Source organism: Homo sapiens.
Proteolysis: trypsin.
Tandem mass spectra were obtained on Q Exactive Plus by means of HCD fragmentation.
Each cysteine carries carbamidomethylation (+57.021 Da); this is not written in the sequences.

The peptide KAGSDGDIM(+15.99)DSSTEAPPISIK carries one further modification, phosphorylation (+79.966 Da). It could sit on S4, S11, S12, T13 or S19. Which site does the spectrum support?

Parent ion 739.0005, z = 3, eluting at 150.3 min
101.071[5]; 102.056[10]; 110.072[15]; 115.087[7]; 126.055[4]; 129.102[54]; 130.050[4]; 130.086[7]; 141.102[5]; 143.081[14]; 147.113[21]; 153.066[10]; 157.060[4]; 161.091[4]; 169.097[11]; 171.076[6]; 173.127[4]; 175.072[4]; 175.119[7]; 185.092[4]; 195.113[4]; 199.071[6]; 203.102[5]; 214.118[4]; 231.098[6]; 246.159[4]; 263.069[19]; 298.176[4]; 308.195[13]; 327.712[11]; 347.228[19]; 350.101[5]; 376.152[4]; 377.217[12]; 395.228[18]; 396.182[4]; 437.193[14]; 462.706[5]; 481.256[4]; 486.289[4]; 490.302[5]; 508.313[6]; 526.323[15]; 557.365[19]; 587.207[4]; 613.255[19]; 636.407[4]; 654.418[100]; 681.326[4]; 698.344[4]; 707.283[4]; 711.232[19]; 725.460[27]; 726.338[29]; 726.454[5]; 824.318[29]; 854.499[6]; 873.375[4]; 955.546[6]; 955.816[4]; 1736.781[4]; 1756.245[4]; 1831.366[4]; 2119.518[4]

When tested against b7 at 711.232 and b8 at 824.318, the placement at S4 holds and the placement at S11 does not. The assignment to S4 agrees with b11++ at 587.207, b7 at 711.232 and b8 at 824.318, while the assignment to S12 does not. It is S4, and not T13, that fits b7 at 711.232, b8 at 824.318 and y9 at 955.546. With the modification at S4, the peptide reads KAGS(+79.97)DGDIM(+15.99)DSSTEAPPISIK.

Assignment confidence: 0.99
Peak annotations: imm. E at 102.056, y1-H2O at 129.102, y1-NH3 at 130.086, int AP-CO at 141.102, y1 at 147.113, int SS-H2O at 157.060, int AP at 169.097, int SS at 175.072, int PP at 195.113, int TE-CO at 203.102, int TE at 231.098, int M(+15.99)D at 263.069, int PIS at 298.176, int PPI at 308.195, y6++ at 327.712, y3 at 347.228, int M(+15.99)DS at 350.101, int DIM(+15.99) at 376.152, int PPIS at 395.228, b9-H3PO4++ at 437.193, int PPISI at 508.313, y5 at 557.365, b11++ at 587.207, b7-H3PO4 at 613.255, y6-H2O at 636.407, y6 at 654.418, b7 at 711.232, y7 at 725.460, b8-H3PO4 at 726.338, b8 at 824.318, y8 at 854.499, b9-H3PO4 at 873.375, y9 at 955.546